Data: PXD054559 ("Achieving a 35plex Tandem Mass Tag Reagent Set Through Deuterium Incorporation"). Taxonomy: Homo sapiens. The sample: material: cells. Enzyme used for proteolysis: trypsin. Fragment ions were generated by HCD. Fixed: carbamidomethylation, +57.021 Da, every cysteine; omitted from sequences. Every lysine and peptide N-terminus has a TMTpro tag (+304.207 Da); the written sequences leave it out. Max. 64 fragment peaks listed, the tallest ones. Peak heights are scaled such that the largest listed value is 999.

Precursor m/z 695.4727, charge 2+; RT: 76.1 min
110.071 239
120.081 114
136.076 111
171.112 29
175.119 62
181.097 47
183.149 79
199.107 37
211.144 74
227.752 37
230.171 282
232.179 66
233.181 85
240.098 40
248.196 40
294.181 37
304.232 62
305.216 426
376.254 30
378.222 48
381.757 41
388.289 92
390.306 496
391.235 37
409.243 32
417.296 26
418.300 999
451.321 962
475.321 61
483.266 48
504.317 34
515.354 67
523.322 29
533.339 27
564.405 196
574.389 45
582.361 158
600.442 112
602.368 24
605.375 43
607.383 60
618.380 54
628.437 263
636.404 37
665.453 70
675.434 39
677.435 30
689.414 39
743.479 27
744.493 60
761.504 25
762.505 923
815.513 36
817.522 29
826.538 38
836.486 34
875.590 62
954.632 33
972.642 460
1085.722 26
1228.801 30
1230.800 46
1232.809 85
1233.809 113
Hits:
#1 IPIPTLK | 70%
#2 LPLPTIK | 25%
#3 IPLPTIK | 5%
The sequence fits with Ile and with Leu.
Fragment annotation for the leading candidate: y1 451.321, y2 564.405, y3 665.453, y4 762.505, y4(2+) 381.757, y5 875.590, y6 972.642, b1 418.300, b2 515.354, b3 628.437, b5 826.538, y4-H2O 744.493, y6-H2O 954.632, a1 390.306, a3 600.442, internal PT-CO 171.112, internal PT-H2O 181.097, internal PI-CO 183.149, internal PT 199.107, internal PI 211.144, internal PIPT 409.243, intact tag 305.216